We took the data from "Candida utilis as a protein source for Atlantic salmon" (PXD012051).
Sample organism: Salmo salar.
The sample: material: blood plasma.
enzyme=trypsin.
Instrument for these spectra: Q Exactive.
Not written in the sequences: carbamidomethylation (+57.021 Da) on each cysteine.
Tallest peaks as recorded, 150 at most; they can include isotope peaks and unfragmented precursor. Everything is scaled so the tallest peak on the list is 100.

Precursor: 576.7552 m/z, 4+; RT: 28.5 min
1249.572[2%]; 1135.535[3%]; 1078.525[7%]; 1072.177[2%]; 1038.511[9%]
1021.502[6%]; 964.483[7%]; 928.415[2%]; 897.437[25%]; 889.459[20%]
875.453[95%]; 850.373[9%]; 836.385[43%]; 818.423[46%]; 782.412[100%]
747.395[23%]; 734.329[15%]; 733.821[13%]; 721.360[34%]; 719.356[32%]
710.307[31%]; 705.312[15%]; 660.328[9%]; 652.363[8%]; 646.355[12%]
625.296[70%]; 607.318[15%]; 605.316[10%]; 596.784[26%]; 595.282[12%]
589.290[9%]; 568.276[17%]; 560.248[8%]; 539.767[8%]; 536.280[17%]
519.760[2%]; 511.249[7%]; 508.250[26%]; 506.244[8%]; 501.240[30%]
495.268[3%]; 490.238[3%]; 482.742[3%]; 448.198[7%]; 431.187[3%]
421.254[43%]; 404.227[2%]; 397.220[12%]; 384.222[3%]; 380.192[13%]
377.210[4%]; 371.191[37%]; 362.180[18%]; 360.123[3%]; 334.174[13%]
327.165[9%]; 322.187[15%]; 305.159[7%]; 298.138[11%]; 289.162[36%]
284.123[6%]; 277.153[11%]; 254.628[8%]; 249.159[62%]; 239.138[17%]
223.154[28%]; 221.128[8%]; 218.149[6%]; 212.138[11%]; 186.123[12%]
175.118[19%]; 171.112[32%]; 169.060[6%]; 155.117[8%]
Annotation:
m/z 175.118: y1 +R
m/z 322.187: y2 +F
m/z 421.254: y3 +V
m/z 536.280: y4 +D
m/z 607.318: y5 +A
m/z 721.360: y6 +N
m/z 836.385: y7 +D
m/z 964.483: y8 +K
m/z 482.742: y8++
m/z 1021.502: y9 +G
m/z 511.249: y9++
m/z 1078.525: y10 +G
m/z 539.767: y10++
m/z 1135.535: y11 +G
m/z 568.276: y11++
m/z 596.784: y12++ +G
m/z 625.296: y13++ +G
m/z 705.312: y14++ +C
m/z 733.821: y15++ +G
m/z 380.192: b3 +HIE
m/z 508.250: b4 +Q
m/z 254.628: b4++
m/z 595.282: b5 +S
m/z 710.307: b6 +D
m/z 448.198: b8++ +QG
m/z 305.159: y2-NH3
m/z 404.227: y3-NH3
m/z 362.180: b3-H2O
m/z 490.238: b4-H2O
m/z 223.154: a2
m/z 371.191: int IEQ
m/z 734.329: y15++ M+1
Suggested sequence: HIEQSDQGCGGGGGKDNADVFR
ID confidence: very high
Elemental formula: C92H142N32O36S; Calculated monoisotopic mass: 2302.9985 Da; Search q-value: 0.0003; From protein: Complement C5 isoform X1 (c5, A0A1S3PRG9); Protein positions: 630-651; Measured neutral mass: 2302.992 Da; Order not shown by the fragments: H1-E3